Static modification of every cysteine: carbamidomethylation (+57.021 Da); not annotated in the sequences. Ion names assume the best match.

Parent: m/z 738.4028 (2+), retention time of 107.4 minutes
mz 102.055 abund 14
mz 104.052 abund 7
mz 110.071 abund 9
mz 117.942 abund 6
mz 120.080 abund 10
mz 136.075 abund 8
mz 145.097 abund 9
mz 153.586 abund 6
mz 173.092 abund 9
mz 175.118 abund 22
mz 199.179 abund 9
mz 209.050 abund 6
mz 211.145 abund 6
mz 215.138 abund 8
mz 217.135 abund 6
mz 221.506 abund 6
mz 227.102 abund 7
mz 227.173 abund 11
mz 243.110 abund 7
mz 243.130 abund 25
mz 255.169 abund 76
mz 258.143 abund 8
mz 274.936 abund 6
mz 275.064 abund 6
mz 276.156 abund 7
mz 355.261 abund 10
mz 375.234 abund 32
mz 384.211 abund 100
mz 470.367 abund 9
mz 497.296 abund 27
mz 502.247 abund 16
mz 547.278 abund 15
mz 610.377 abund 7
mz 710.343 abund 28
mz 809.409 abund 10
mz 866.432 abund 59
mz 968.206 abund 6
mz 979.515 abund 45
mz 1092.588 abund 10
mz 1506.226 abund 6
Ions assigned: 175.118 [y1 +R]; 375.234 [y3 +SL]; 547.278 [y5 +GD]; 710.343 [y6 +Y]; 809.409 [y7 +V]; 866.432 [y8 +G]; 979.515 [y9 +I]; 1092.588 [y10 +I]; 255.169 [b2 +[+27.9949]-LL]; 384.211 [b3 +E]; 497.296 [b4 +I]; 610.377 [b5 +I]; 227.173 [a2]; 215.138 [internal-LE-CO]; 243.130 [internal-LE]; 102.055 [immonium E]; 136.075 [immonium Y]
Proposed sequence: [+27.9949]-LLEIIGVYGDSLR
How sure: fairly high
Elemental formula: C67H110N16O21
Mass error: -8.2 ppm
Intensity explained: 74%
Protein match: Cyanate hydratase (cynS, A0A0K2GAS4)
Location: 87-99
Observed mass: 1474.791 Da

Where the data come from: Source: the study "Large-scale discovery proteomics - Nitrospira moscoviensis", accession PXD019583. Sample from Nitrospira moscoviensis. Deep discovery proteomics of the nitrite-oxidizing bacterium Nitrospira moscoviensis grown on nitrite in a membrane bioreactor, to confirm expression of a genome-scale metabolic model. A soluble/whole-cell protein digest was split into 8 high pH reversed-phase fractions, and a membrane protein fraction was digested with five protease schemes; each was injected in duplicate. The sample: run type: fraction series; strain: M-1; genome: NZ_CP011801.1; material: cells; medium: NOB mineral salts medium with nitrite; setting: membrane bioreactor, steady state; extract: soluble protein fraction, high pH reversed-phase fractionated; fraction: high pH fraction 6. Digestion of the proteins employed trypsin. The measurements were made on Q Exactive.